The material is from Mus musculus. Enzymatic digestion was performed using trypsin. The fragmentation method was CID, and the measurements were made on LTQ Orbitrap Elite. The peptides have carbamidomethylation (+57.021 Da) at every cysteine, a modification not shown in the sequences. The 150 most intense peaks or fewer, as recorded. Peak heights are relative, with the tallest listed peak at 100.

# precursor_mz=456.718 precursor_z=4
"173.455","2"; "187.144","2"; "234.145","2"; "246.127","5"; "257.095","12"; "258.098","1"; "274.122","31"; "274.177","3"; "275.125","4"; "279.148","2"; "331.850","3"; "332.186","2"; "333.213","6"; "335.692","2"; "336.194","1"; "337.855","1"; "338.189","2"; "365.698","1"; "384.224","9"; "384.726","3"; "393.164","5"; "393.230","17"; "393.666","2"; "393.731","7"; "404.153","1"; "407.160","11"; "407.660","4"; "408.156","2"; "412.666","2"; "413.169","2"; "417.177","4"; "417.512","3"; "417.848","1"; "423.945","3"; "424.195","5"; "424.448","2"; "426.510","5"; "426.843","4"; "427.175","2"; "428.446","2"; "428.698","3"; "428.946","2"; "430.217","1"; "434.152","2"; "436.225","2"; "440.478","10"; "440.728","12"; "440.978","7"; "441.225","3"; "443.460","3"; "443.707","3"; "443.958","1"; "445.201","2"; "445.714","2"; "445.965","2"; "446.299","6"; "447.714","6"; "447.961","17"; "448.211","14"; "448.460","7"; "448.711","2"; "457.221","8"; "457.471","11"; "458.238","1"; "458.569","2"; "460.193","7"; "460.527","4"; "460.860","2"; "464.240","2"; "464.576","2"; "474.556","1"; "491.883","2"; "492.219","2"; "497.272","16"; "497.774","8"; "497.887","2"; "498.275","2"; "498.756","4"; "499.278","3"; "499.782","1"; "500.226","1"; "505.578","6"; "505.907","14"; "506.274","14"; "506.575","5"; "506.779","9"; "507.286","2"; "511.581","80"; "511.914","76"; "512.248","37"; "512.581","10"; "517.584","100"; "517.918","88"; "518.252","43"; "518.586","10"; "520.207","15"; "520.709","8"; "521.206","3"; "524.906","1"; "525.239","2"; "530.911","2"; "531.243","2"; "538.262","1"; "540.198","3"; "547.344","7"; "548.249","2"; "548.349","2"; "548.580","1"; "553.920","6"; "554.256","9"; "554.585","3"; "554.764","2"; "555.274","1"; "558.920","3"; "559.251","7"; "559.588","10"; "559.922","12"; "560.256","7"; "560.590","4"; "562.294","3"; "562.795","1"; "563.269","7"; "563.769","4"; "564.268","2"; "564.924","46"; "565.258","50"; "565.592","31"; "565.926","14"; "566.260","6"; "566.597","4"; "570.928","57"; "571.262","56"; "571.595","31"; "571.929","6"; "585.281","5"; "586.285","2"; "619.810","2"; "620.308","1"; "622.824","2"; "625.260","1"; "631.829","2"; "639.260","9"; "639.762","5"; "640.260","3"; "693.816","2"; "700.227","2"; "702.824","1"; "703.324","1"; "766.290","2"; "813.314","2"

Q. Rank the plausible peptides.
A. LCCQNHPETHTLVSK (very high)

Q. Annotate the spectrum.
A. [(517.584, "y13^3+"), (517.918, "y13^3+ 13C"), (570.928, "y14^3+"), (571.262, "y14^3+ 13C"), (518.252, "y13^3+ 13C2"), (571.595, "y14^3+ 13C2"), (274.122, "b2"), (393.230, "y7^2+"), (497.272, "y9-18^2+"), (520.207, "b8^2+"), (506.274, "y9^2+"), (559.922, "b14^3+"), (407.160, "b6^2+"), (518.586, "y13^3+ 13C3"), (506.779, "y9^2+ 13C"), (384.224, "y7-18^2+"), (639.260, "b10^2+"), (497.774, "y9-18^2+ 13C"), (520.709, "b8^2+ 13C"), (560.256, "b14^3+ 13C"), (460.193, "b11^3+"), (393.731, "y7^2+ 13C"), (547.344, "y5"), (571.929, "y14^3+ 13C3"), (566.260, "PETHT internal"), (333.213, "y3"), (446.299, "y4"), (246.127, "a2"), (639.762, "b10^2+ 13C"), (426.510, "b10^3+"), (460.527, "b11^3+ 13C"), (407.660, "b6^2+ 13C"), (560.590, "b14^3+ 13C2"), (275.125, "b2 13C"), (426.843, "b10^3+ 13C"), (384.726, "y7-18^2+ 13C"), (428.698, "y14^4+ 13C"), (540.198, "CQNH internal"), (521.206, "b8^2+ 13C2"), (274.177, "y5^2+"), (640.260, "b10^2+ 13C2"), (464.240, "y12^3+"), (530.911, "b13^3+"), (622.824, "y11-18^2+"), (428.446, "y14^4+"), (813.314, "b6"), (234.145, "y2"), (428.946, "y14^4+ 13C2"), (460.860, "b11^3+ 13C2"), (464.576, "y12^3+ 13C"), (498.275, "y9-18^2+ 13C2"), (548.349, "y5 13C"), (531.243, "b13^3+ 13C"), (427.175, "b10^3+ 13C2"), (631.829, "y11^2+"), (338.189, "y9^3+ 13C"), (497.887, "b12^3+"), (434.152, "b3"), (337.855, "y9^3+")]